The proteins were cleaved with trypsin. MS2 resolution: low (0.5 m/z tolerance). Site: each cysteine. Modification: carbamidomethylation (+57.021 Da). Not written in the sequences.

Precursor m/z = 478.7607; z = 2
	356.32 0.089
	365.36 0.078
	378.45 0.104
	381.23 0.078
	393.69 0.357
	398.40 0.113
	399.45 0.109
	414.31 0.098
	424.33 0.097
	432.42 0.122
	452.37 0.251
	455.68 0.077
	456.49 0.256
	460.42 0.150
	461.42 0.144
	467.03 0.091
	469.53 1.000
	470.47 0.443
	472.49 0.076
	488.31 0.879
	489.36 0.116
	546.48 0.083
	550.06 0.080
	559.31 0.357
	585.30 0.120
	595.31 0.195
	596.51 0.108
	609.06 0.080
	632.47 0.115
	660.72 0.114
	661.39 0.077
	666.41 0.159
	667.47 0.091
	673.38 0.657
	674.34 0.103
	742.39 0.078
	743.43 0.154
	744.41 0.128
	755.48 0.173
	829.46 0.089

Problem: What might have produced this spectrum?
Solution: LGINAPSER, 98%

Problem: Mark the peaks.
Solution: [(488.31, "y4"), (559.31, "y5"), (673.38, "y6"), (393.69, "y7(2+)"), (398.40, "b4"), (381.23, "b4-NH3"), (452.37, "b5-NH3"), (489.36, "y4+i"), (674.34, "y6+i")]

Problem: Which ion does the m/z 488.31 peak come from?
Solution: That's y4 at m/z 488.31, in other words the last 4 residues (PSER), charge 1+.

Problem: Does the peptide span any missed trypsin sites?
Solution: There are none.

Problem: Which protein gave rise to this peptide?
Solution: Uncharacterized protein C20orf26 (CGI_10010637, K1QYA6), residues 658 to 666; it is shared, with other genes numbering 1.

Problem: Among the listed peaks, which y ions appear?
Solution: y4, y5, y6 and y7.